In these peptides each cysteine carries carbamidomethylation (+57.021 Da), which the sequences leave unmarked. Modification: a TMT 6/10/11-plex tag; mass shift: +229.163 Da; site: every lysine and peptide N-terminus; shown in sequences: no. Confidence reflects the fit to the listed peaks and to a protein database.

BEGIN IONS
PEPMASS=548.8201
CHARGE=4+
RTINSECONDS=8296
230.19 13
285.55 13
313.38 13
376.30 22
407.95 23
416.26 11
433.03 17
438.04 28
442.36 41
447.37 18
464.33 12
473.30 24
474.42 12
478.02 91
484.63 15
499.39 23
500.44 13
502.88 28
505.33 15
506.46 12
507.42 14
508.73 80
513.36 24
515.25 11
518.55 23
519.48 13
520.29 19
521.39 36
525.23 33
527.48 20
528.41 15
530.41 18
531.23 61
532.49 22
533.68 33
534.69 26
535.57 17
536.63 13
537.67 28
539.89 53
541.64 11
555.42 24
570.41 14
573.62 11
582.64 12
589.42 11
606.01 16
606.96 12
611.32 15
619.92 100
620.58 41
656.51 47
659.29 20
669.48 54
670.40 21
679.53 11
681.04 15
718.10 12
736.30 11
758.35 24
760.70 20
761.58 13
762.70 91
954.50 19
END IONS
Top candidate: IVLNPDKPVVEW(diox)HR
Reliability: 85%
Other possibilities: another sequence or form (confidence 15%)
Chemical formula: C95[13C]8H164N24[15N]2O26 | Monoisotopic mass: 2191.2519 Da | Bonds covered: 8 of 13 | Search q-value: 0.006 | From protein: ADP-dependent glucokinase (Adpgk, Q8VDL4) | Residues: 444-457 | Protein's organism: Mus musculus | Residues the ladder does not order: I1-V2, P5-D6, P8-V9, W12-R14
Fragment matches: 442.36 -> b2 | 478.02 -> y7^2 | 508.73 -> y10^3 | 527.48 -> a3 | 530.41 -> y3 | 555.42 -> b3 | 619.92 -> b7^2 | 656.51 -> y8^2 | 659.29 -> y4 | 669.48 -> b4 | 670.40 -> b4 iso1 | 718.10 -> b9^2 | 758.35 -> y5 | 762.70 -> y10^2 | 954.50 -> y7

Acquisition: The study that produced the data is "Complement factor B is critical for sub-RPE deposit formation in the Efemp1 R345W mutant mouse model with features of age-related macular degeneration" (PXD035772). organism=Mus musculus. The digesting enzyme was trypsin. Fragmentation was carried out by CID, with Orbitrap Fusion Lumos as the instrument. Fragment m/z values are accurate only to about 0.5.